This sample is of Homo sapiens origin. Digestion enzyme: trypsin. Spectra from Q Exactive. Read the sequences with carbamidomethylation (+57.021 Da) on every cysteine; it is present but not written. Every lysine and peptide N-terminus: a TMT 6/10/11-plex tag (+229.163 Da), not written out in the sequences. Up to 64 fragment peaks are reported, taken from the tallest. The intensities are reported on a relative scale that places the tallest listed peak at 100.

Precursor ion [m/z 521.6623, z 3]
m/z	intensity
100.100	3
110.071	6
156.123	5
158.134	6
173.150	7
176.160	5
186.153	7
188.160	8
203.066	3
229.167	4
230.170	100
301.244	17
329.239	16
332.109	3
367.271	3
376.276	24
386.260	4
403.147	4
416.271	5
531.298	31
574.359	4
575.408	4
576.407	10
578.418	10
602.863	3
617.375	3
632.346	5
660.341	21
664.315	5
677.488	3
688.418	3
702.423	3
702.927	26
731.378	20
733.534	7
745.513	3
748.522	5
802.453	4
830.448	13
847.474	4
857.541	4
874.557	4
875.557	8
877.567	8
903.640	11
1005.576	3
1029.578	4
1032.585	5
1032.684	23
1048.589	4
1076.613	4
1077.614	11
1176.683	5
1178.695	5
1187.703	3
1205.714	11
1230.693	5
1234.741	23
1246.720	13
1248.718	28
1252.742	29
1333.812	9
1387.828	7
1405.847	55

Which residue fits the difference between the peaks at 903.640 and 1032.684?
The residue mass of glutamate (E) is 129.043, which matches the gap of 129.044.

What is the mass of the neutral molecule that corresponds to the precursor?
With 1.00728 as the proton mass, (m/z − 1.00728) × 3 = 1561.965 Da.

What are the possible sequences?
{"VSDEAVKK": "99%"}

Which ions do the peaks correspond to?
[(230.17, "intact tag"), (531.30, "b3"), (376.28, "y1"), (1234.74, "y7"), (1032.68, "y5"), (660.34, "b4"), (731.38, "b5"), (301.24, "a1"), (329.24, "b1"), (830.45, "b6"), (903.64, "y4"), (733.53, "y2"), (416.27, "b2"), (632.35, "a4"), (574.36, "y6^2"), (802.45, "a6"), (403.15, "SDEA internal"), (332.11, "SDE internal"), (1187.70, "b7"), (367.27, "y2^2")]

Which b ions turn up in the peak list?
b1, b2, b3, b4, b5, b6 and b7.

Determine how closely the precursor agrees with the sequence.
The deviation from the calculated m/z of 521.6622 is +0.2 ppm.

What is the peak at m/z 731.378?
The ion observed at m/z 731.378 is b5. It represents the first 5 residues (VSDEA), charge 1+.